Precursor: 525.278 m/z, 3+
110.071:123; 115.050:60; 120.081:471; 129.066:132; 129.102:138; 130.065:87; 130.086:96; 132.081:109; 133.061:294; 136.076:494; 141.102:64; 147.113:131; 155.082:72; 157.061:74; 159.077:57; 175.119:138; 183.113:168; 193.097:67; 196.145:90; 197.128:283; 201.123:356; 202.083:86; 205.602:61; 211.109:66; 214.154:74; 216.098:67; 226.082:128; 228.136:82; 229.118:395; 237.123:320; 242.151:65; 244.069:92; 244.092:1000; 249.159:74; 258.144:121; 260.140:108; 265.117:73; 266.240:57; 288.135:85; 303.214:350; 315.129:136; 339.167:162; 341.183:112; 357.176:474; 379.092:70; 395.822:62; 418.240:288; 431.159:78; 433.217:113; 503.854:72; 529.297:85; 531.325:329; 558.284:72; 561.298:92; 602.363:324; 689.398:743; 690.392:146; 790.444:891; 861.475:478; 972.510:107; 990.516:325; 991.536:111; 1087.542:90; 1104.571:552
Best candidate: IDQLNEATSAIDRK
Confidence in the match: very high
Chemical formula: C65H112N20O25
Share of listed intensity explained: 61%
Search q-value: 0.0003
Source protein: Cytotoxin-associated protein A (CagA, A0A455WYF1)
Protein positions: 106-119
Organism: Helicobacter pylori
Measured neutral mass: 1572.812 Da
Residues the ladder does not order: I1-D2
Assigned peaks: 147.113: y1; 303.214: y2; 418.240: y3; 531.325: y4; 602.363: y5; 689.398: y6; 790.444: y7; 861.475: y8; 990.516: y9; 1104.571: y10; 229.118: b2; 357.176: b3; 129.102: y1-18; 130.086: y1-17; 972.510: y9-18; 1087.542: y10-17; 211.109: b2-18; 339.167: b3-18; 201.123: a2; 159.077: internal SA; 214.154: internal QL-28; 216.098: internal DQ-28; 228.136: internal LN; 242.151: internal QL; 244.092: internal DQ; 315.129: internal NEA

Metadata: Sample conditions: organism: Helicobacter pylori. The protein sample was treated with trypsin for digestion.